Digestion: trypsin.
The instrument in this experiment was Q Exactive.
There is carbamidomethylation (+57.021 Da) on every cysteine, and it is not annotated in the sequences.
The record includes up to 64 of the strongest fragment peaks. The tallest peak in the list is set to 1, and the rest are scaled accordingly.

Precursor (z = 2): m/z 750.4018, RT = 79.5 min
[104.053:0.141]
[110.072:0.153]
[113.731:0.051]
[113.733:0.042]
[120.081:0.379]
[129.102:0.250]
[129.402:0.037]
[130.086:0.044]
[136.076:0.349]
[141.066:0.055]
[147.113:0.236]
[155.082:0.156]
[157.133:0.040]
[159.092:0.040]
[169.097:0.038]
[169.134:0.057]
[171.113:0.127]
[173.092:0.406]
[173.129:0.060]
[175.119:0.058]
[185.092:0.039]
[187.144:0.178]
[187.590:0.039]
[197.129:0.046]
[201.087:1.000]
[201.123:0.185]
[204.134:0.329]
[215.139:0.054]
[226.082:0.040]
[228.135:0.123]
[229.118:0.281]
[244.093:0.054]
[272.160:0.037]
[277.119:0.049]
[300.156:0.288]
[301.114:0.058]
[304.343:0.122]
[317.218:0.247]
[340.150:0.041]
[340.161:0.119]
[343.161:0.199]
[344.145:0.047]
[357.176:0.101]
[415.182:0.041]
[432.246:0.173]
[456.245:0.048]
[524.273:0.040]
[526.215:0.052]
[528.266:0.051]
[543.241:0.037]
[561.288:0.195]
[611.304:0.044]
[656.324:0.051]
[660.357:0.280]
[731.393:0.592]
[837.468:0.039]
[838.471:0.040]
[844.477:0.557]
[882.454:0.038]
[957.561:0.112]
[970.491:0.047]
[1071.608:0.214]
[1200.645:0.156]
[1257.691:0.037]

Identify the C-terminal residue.
K = lysine.

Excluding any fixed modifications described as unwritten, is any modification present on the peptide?
Negative.

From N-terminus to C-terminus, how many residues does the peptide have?
Residue count: 14.

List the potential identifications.
AEVENLLAVEDLGK (confident)

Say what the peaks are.
b2 at 201.087 | y7 at 731.393 | y8 at 844.477 | a2 at 173.092 | y2 at 204.134 | b3 at 300.156 | EV internal at 229.118 | y6 at 660.357 | y1-H2O at 129.102 | y3 at 317.218 | y1 at 147.113 | y10 at 1071.608 | VEN internal at 343.161 | y5 at 561.288 | EV-CO internal at 201.123 | y4 at 432.246 | y11 at 1200.645 | AV internal at 171.113 | NL internal at 228.135 | y9 at 957.561 | ENL internal at 357.176 | EN internal at 244.093 | b5-NH3 at 526.215 | b6 at 656.324 | VENL internal at 456.245 | VED internal at 344.145 | y1-NH3 at 130.086 | AVED internal at 415.182 | EN-H2O internal at 226.082 | a3 at 272.160 | b5 at 543.241